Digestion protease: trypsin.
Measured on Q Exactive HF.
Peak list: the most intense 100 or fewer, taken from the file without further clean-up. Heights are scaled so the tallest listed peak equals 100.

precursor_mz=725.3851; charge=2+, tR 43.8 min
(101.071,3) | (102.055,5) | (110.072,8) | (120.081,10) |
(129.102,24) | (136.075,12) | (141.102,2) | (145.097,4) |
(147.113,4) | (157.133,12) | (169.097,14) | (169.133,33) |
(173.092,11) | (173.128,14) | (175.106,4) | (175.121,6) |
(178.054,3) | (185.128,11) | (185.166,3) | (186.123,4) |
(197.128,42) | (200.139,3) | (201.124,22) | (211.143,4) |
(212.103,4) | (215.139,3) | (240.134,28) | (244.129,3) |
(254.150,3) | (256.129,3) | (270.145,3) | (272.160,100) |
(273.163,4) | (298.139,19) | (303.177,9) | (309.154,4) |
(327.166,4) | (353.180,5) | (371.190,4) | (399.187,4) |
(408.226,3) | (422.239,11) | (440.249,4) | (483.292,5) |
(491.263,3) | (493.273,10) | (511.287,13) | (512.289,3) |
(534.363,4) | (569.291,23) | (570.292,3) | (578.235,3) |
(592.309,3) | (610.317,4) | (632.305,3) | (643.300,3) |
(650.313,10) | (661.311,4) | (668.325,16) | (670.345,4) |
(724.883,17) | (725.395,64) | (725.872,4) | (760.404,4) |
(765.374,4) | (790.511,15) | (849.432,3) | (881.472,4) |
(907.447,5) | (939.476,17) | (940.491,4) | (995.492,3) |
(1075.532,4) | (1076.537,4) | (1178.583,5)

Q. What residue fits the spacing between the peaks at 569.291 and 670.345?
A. The residue matching the gap of 101.054 is threonine (T), residue mass 101.048.

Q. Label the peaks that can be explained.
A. {"175.106": "y2 +VG", "569.291": "y6", "670.345": "y7 +T", "939.476": "y10 +PAT", "201.124": "b2 +SL", "272.160": "b3 +A", "440.249": "b5 +PA", "511.287": "b6 +A", "881.472": "b10", "254.150": "b3-H2O", "422.239": "b5-H2O", "493.273": "b6-H2O", "173.128": "a2", "483.292": "a6", "240.134": "int(APA)", "270.145": "int(PAT)", "298.139": "int(PAE)", "371.190": "int(PATT)", "399.187": "int(TPAE)", "408.226": "int(PAAPA)", "102.055": "imm(E)", "273.163": "b3 isotope", "512.289": "b6 isotope", "570.292": "y6 isotope"}

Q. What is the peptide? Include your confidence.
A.
  SLAPAAPATTPAEPVG [99%]

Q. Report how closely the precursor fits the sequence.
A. Calculated m/z 725.3828 implies an error of +3.1 ppm.